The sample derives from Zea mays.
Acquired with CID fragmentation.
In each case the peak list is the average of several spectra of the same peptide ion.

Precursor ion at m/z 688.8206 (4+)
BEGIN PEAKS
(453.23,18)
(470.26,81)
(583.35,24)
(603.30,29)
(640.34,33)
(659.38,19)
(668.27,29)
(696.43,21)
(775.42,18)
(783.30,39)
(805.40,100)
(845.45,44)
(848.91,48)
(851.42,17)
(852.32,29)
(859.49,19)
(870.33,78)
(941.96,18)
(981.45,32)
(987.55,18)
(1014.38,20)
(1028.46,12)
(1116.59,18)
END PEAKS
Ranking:
- HMGLGGDDSWSPC(cam)VHEQYLLPPTR (prob. 90%)
Chemical formula: C120H178N34O37S2; Calculated monoisotopic mass: 2751.2534 Da; Intensity explained: 71%; Bond coverage: 11 of 23
What each peak is:
- 805.40: y13 2+
- 470.26: y4
- 870.33: b9
- 848.91: y14 2+
- 783.30: b8
- 852.32: b9-H2O
- 668.27: b7
- 583.35: y5
- 696.43: y6
- 859.49: y7
- 1116.59: y9
- 941.96: y15 2+
- 987.55: y8
- 453.23: y4-NH3